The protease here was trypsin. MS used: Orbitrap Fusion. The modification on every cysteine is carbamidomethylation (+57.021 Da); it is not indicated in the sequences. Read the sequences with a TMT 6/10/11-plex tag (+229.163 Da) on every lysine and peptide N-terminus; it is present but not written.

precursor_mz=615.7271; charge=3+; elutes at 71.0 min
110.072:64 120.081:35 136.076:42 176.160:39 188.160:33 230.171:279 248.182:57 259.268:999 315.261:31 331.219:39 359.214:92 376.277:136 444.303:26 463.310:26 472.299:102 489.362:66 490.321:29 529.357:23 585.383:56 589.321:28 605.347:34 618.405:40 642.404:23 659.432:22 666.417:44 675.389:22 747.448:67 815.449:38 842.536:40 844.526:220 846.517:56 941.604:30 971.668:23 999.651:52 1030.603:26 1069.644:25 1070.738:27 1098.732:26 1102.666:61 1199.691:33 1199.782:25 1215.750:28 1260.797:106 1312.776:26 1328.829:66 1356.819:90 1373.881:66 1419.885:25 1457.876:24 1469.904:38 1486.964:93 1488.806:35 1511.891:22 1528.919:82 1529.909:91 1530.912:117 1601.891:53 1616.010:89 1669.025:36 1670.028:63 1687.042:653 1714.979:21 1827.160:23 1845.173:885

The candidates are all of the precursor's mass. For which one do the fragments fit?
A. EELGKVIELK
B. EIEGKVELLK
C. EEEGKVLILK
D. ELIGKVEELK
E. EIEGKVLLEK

The answer is D. Matched ions (b and y): 7 for A, 8 for B, 6 for C, 15 for D and 7 for E.

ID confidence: very strong
Peaks accounted for: 1845.173 -> prec, 230.171 -> cleaved tag, 376.277 -> y1, 1260.797 -> y7, 472.299 -> b2, 1486.964 -> y9, 359.214 -> b1, 1356.819 -> b8, 747.448 -> y4, 1373.881 -> y8, 489.362 -> y2, 1328.829 -> a8, 585.383 -> b3, 846.517 -> y5, 618.405 -> y3, 331.219 -> a1, 1469.904 -> b9, 1070.738 -> a6, 444.303 -> a2, 1098.732 -> b6, 642.404 -> b4